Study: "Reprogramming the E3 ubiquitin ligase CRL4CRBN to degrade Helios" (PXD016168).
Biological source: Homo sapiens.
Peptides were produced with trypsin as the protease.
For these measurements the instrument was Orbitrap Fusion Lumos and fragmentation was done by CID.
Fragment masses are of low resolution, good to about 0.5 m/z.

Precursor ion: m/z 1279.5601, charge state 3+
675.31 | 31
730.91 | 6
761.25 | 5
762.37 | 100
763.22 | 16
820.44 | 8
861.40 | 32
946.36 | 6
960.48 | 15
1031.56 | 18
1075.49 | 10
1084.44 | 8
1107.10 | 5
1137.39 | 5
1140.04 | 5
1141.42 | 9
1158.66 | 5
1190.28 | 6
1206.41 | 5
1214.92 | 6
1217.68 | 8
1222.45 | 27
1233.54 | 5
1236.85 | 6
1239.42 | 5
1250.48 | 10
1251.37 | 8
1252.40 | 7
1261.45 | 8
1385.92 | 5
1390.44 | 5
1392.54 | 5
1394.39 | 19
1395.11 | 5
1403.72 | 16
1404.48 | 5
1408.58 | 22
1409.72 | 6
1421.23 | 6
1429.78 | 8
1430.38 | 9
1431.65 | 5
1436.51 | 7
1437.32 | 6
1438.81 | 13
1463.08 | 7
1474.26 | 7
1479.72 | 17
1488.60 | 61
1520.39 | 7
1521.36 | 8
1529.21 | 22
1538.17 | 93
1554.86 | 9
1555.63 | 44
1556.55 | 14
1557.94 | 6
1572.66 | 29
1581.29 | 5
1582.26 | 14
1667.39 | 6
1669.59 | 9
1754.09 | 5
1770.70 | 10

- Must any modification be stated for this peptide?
  Yes, the following: a TMT 6/10/11-plex tag on the N-terminus, oxidation on M8 and a TMT 6/10/11-plex tag on K29.

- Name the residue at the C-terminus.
  Lysine [K].

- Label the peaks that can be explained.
  y4 (675.31), y5 +S (762.37), y6 +V (861.40), y7 +V (960.48), y8 +A (1031.56), y10 +GE (1217.68), y18^2+ (1084.44), y19^2+ +N (1141.42), y20^2+ +F (1214.92), b6 (946.36), b7 +E (1075.49), b8 +M(ox) (1222.45), b9 +W (1408.58), b10 +F (1555.63), b11 +N (1669.59), b12 +T (1770.70), b21^2+ (1403.72), b22^2+ +A (1438.81), b23^2+ +V (1488.60), b24^2+ +V (1538.17), b9-18 (1390.44), b21-18^2+ (1394.39), b23-18^2+ (1479.72), b24-18^2+ (1529.21), b25-18^2+ (1572.66), y5 M+1 (763.22), b9 M+1 (1409.72), b10 M+1 (1556.55)

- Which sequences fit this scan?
  (tmt)-TLEDEEEM(ox)WFNTDEDDMEDGEAVVSPSDK(tmt) [98%]

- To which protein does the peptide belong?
  Serine/threonine-protein phosphatase 4 regulatory subunit 3A (PPP4R3A, Q6IN85), residues 674 to 702.

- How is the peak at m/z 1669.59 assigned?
  The annotation at m/z 1669.59 is b11, which stands for the first 11 residues (TLEDEEEMWFN), charge 1+.

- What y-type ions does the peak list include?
  y4, y5, y6, y7, y8, y10, y18, y19 and y20.